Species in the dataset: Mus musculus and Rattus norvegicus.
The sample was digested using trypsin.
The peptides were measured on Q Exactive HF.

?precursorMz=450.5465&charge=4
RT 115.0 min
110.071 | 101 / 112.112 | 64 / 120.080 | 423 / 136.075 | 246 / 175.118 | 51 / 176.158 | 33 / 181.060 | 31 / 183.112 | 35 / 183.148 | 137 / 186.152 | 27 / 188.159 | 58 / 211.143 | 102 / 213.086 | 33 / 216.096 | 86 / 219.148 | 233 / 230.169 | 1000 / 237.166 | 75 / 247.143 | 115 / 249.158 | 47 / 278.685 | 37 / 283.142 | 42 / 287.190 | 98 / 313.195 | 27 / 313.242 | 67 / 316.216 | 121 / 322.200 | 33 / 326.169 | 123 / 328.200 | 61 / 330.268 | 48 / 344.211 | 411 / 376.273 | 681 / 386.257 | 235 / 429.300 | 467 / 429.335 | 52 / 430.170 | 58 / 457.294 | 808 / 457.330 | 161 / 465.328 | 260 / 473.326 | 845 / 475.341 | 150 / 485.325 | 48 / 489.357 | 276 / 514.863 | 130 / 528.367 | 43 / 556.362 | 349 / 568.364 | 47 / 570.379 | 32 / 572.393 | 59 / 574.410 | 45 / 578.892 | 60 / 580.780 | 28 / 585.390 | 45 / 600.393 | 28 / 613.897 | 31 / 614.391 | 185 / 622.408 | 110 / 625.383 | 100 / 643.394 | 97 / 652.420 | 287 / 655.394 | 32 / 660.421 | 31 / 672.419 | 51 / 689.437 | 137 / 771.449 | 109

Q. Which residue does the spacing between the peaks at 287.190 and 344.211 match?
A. Observed 57.021, residue mass 57.021, matched to glycine (G).

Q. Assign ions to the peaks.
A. {"y1 +K[TMT6plex]": 376.273, "y2 +P": 473.326, "y2^2+": 237.166, "y3 +V": 572.393, "y4^2+ +K[TMT6plex]": 465.328, "y5^2+ +V": 514.863, "y6^2+ +Q": 578.892, "y7^2+ +S": 622.408, "b1 +[TMT6plex]-G": 287.190, "b2 +G": 344.211, "b3 +I": 457.294, "b4 +V": 556.362, "b5 +S": 643.394, "b6 +Q": 771.449, "b8^2+ +VK[TMT6plex]": 614.391, "y6-NH3^2+": 570.379, "y7-NH3^2+": 613.897, "b5-H2O": 625.383, "a2": 316.216, "a3": 429.300, "a4": 528.367, "p^3+": 600.393, "internal-SQ": 216.096, "internal-VK[TMT6plex]-CO": 429.335, "internal-VK[TMT6plex]": 457.330, "internal-QVK[TMT6plex]": 585.390, "internal-SQVK[TMT6plex]": 672.419, "whole tag": 230.169}

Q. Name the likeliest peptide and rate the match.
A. [TMT6plex]-GGIVSQVK[TMT6plex]VPK[TMT6plex]
Confidence: 0.99